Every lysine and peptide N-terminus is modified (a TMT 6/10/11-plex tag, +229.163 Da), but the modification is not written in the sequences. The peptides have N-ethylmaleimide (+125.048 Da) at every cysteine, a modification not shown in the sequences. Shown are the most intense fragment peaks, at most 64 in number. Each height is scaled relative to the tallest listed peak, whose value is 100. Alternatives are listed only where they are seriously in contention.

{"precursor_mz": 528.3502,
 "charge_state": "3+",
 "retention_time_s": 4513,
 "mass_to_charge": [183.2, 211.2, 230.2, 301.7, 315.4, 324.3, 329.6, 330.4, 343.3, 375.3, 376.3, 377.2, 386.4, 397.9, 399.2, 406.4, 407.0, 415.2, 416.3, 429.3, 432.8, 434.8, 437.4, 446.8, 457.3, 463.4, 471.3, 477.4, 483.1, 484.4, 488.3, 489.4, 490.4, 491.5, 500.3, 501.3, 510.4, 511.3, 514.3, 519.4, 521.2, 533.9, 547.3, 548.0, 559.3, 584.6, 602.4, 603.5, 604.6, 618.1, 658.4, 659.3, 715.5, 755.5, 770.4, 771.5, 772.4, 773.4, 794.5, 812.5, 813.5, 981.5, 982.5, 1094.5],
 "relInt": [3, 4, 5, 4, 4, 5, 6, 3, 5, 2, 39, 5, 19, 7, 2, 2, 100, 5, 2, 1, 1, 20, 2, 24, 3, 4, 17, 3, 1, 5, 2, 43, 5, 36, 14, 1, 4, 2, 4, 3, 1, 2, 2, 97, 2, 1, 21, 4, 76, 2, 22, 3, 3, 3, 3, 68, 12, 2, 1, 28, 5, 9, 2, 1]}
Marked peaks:
y1	376.3
y1 M+1	377.2
b5 2+	386.4
y5 2+	407.0
b6 2+	434.8
y6 2+	463.4
y2-H2O	471.3
y2	489.4
y2 M+1	490.4
b7 2+	491.5
b8 2+	548.0
b3	559.3
y3	602.4
y3 M+1	603.5
b9 2+	604.6
b4	658.4
b4 M+1	659.3
y4	715.5
b5	771.5
b5 M+1	772.4
y5	812.5
y5 M+1	813.5
b7	981.5
b7 M+1	982.5
Best hit: QSNVLPIIIK
Probability: 99%
Intensity explained: 81%
Bonds covered: 7 of 9
Protein: Translation initiation factor IF-2, mitochondrial (Mtif2, Q91YJ5)
Location: 512-521
Order not fixed by the main ion series: Q1-N3

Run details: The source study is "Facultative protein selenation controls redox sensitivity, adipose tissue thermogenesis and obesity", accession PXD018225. Species: Mus musculus. The sample was digested using trypsin. Instrument used: LTQ Orbitrap Velos. Fragmentation used: CID. Fragment masses are of low resolution, good to about 0.5 m/z.